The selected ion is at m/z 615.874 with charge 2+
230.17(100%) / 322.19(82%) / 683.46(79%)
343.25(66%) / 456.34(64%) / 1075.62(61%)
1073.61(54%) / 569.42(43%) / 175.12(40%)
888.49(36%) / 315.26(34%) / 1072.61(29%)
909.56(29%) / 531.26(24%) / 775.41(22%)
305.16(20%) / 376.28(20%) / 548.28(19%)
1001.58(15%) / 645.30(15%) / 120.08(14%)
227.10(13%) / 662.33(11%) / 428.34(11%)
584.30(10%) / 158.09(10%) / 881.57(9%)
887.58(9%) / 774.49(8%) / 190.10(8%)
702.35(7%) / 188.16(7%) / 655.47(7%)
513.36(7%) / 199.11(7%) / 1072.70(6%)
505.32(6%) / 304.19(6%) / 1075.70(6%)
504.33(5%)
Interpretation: [TMT6plex]-LIINPEFR
ID confidence: 0.99
Modifications: a TMT 6/10/11-plex tag on the N-terminus | Formula: C55[13C]4H96N13[15N]O14 | Cleavages seen: 6 of 7 | Precursor neutral mass: 1229.733 Da
Fragment ions:
230.17(100%) "cleaved tag" / 322.19(82%) "y2" / 683.46(79%) "b4"
343.25(66%) "b1" / 456.34(64%) "b2" / 1075.62(61%) "n/a"
1073.61(54%) "n/a" / 569.42(43%) "b3" / 175.12(40%) "y1"
888.49(36%) "y7" / 315.26(34%) "a1" / 1072.61(29%) "n/a"
909.56(29%) "b6" / 531.26(24%) "y4-NH3" / 775.41(22%) "y6"
305.16(20%) "y2-NH3" / 376.28(20%) "n/a" / 548.28(19%) "y4"
1001.58(15%) "n/a" / 645.30(15%) "y5-NH3" / 120.08(14%) "imm(F)"
227.10(13%) "int PE" / 662.33(11%) "y5" / 428.34(11%) "a2"
584.30(10%) "n/a" / 158.09(10%) "y1-NH3" / 881.57(9%) "a6"
887.58(9%) "n/a" / 774.49(8%) "n/a" / 190.10(8%) "n/a"
702.35(7%) "n/a" / 188.16(7%) "n/a" / 655.47(7%) "a4"
513.36(7%) "n/a" / 199.11(7%) "int PE-CO" / 1072.70(6%) "n/a"
505.32(6%) "n/a" / 304.19(6%) "n/a" / 1075.70(6%) "n/a"
504.33(5%) "n/a"

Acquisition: The sample derives from Drosophila melanogaster. Sample conditions: run type: fraction series; strain: w1118; material: thorax (skeletal muscle), male; mixed conditions: age 1 week and 8 weeks; fraction: 8. The protease here was trypsin. These are HCD spectra acquired on Orbitrap Fusion.